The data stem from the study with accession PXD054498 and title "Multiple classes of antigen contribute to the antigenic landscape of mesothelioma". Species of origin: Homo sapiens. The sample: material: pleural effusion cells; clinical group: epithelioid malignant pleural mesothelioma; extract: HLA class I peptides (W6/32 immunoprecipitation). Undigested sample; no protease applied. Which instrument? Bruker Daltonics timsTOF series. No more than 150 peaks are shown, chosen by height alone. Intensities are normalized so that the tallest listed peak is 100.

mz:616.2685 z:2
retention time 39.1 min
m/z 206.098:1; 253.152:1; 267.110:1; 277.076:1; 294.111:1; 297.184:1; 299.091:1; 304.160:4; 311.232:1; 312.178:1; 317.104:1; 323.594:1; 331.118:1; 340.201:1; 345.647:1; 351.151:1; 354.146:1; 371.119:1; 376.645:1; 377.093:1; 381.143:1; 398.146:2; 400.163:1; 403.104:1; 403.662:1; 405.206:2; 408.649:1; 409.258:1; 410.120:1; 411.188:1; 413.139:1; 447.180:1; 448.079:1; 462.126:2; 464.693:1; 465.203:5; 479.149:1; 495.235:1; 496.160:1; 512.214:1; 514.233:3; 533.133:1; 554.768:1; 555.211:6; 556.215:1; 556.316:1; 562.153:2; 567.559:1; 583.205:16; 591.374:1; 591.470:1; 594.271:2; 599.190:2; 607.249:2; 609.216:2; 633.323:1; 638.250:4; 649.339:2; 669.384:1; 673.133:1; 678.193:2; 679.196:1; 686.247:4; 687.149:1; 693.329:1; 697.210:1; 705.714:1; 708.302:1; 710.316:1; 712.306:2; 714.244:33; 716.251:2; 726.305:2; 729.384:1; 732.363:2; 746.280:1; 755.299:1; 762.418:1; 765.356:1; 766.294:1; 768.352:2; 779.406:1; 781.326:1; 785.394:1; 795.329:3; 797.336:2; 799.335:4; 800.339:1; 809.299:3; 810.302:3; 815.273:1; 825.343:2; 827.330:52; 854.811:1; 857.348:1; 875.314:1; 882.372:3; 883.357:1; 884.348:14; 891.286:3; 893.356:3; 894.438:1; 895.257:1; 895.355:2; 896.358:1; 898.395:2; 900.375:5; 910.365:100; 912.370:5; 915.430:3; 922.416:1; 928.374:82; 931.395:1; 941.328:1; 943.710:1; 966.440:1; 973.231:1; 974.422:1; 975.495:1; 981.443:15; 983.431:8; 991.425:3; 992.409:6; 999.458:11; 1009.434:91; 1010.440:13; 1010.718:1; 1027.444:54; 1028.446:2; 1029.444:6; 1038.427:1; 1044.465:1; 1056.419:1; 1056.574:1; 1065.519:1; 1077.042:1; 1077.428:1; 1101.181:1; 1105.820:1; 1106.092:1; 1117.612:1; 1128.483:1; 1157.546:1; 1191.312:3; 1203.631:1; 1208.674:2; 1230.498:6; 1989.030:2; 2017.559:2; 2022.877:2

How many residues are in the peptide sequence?
Its length is 10 residues.

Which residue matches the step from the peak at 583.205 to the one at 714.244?
Here the gap is 131.039, a match for methionine (M) with its residue mass of 131.040.

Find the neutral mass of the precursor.
M = (m/z − 1.00728) × 2 = 1230.522 Da.

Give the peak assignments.
267.110 -> int EH, 299.091 -> b3-H2O+, 304.160 -> y2+, 317.104 -> b3+, 331.118 -> int SNE, 381.143 -> int NEH, 398.146 -> int EHM, 405.206 -> y3+, 464.693 -> b8++, 514.233 -> b9++, 555.211 -> a5+, 556.215 -> a5+ M+1, 583.205 -> b5+, 607.249 -> prec-H2O++, 649.339 -> y5+, 686.247 -> a6+, 697.210 -> b6-NH3+, 714.244 -> b6+, 799.335 -> a7+, 800.339 -> a7+ M+1, 809.299 -> b7-H2O+, 810.302 -> b7-H2O+ M+1, 827.330 -> b7+, 900.375 -> a8+, 910.365 -> b8-H2O+, 915.430 -> y7+, 928.374 -> b8+, 999.458 -> a9+, 1009.434 -> b9-H2O+, 1010.440 -> b9-H2O+ M+1, 1027.444 -> b9+, 1028.446 -> b9+ M+1

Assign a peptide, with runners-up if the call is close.
#1 DSNEHMLTVW	0.99

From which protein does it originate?
Echinoderm microtubule-associated protein-like 4 (EML4, Q9HC35), residues 385 to 394.